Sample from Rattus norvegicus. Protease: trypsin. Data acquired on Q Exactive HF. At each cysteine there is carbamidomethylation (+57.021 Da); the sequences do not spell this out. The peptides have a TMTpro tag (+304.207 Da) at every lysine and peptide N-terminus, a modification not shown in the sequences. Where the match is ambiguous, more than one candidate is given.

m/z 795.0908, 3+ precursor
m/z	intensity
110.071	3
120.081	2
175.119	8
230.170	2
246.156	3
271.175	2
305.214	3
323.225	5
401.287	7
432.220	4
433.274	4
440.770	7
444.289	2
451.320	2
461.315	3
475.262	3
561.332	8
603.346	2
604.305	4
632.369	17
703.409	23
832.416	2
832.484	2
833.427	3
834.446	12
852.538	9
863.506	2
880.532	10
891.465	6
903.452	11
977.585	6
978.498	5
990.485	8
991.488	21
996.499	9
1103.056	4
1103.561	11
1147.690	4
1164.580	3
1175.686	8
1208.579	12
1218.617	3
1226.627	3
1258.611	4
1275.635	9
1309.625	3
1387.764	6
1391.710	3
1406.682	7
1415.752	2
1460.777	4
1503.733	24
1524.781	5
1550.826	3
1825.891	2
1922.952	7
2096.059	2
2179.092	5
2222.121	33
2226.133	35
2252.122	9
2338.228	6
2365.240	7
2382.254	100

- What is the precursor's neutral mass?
  2382.251 Da, obtained as 3 × (m/z − 1.00728).

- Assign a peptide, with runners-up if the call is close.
  RPPPQPPTPDYTESDILR
Conf.: 99%

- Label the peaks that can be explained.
  y1 at 175.119, y2-NH3 at 271.175, tag ion at 305.214, y3 at 401.287, b5++ at 440.770, b1 at 461.315, y5 at 603.346, a5 at 852.538, b5-NH3 at 863.506, b5 at 880.532, b6 at 977.585, y8-H2O at 978.498, y8 at 996.499, a8 at 1147.690, b8 at 1175.686, y10 at 1208.579, y11 at 1309.625, b10 at 1387.764, y12 at 1406.682, y13 at 1503.733, b11 at 1550.826, y16 at 1825.891, y17 at 1922.952, b16 at 2096.059

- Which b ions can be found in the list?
  b1, b5, b6, b8, b10, b11 and b16.

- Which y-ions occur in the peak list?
  y1, y3, y5, y8, y10, y11, y12, y13, y16 and y17.

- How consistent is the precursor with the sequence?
  The calculated m/z equals 795.0907; accordingly, the error equals +0.1 ppm.

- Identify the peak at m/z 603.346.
  m/z: 603.346 | Ion: y5 | Description: the last 5 residues (SDILR), charge 1+